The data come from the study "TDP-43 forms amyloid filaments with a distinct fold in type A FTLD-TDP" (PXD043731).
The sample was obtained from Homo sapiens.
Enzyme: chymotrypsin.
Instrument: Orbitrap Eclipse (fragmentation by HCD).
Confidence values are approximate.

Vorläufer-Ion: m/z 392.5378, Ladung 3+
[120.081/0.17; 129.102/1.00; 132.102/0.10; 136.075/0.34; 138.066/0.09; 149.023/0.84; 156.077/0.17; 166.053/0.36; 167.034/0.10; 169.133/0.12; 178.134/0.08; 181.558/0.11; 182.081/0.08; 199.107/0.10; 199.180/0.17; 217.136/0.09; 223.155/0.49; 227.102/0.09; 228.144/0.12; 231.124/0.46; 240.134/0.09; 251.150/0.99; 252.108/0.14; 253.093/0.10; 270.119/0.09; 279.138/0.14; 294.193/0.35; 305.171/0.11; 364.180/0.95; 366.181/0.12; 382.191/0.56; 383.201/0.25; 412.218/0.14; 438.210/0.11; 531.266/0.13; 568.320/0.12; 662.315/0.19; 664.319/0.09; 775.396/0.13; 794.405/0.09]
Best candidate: HLMPEGKHNL 99%
Calculated mass: 1174.5917 Da; Precursor mass error: -0.1 ppm; Bonds covered: 5 of 9; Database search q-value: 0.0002; Species: Homo sapiens; Observed mass: 1174.592 Da; Residues the ladder does not order: H1-L2, P4-E5, G6-K7, H8-N9
Marked peaks: 132.102 -> y1; 199.107 -> internal-PE-CO; 223.155 -> a2; 227.102 -> internal-PE; 251.150 -> b2; 252.108 -> internal-HN; 364.180 -> b3-H2O; 366.181 -> y3-NH3; 382.191 -> b3; 383.201 -> y3; 412.218 -> internal-PEGK; 568.320 -> y5; 775.396 -> b7-H2O